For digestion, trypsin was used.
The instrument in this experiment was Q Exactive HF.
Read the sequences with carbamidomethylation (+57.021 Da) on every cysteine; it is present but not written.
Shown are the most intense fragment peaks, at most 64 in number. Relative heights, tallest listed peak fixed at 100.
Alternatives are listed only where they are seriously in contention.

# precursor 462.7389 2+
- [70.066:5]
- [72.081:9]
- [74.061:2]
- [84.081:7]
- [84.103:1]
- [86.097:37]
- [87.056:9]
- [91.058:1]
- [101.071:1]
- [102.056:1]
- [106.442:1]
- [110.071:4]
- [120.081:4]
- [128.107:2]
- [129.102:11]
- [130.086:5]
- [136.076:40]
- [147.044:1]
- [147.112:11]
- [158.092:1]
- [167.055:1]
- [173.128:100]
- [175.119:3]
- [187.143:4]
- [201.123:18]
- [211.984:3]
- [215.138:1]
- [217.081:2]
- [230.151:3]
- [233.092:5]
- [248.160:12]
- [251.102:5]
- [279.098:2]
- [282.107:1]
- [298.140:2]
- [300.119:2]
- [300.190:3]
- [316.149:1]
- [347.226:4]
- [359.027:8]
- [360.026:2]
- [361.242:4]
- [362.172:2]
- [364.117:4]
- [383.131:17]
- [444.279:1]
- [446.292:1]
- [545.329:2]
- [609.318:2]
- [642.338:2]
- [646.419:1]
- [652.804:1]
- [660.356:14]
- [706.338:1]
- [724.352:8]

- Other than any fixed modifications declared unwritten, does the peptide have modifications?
  Yes: oxidation on M5.

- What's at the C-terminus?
  Lysine, symbol K.

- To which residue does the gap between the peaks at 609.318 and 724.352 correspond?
  Subtraction gives 115.034, which matches the residue mass of aspartate (D) (115.027).

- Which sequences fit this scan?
  #1 SLDTM[+15.9949]LTK (prob. 95%)

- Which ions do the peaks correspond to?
  74.061  immonium T
84.081  immonium K-NH3
86.097  immonium L/I
129.102  y1-H2O+
130.086  y1-NH3+
147.112  y1+
173.128  a2+
187.143  int. LT-CO
201.123  b2+
215.138  int. LT
217.081  int. DT
230.151  y2-H2O+
248.160  y2+
298.140  b3-H2O+
316.149  b3+
361.242  y3+
362.172  int. TM[+15.9949]L
364.117  int. DTM[+15.9949]
444.279  y4-CH4SO+
545.329  y5-CH4SO+
609.318  y5+
660.356  y6-CH4SO+
706.338  y6-H2O+
724.352  y6+

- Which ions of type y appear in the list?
  y1, y2, y3, y5 and y6.

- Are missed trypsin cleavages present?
  No, none.

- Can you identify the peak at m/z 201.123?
  m/z 201.123 = b2+; the first 2 residues (SL), charge 1+.

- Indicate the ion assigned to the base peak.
  Peak at m/z 173.128, assigned a2+: the first 2 residues (SL), charge 1+, minus CO.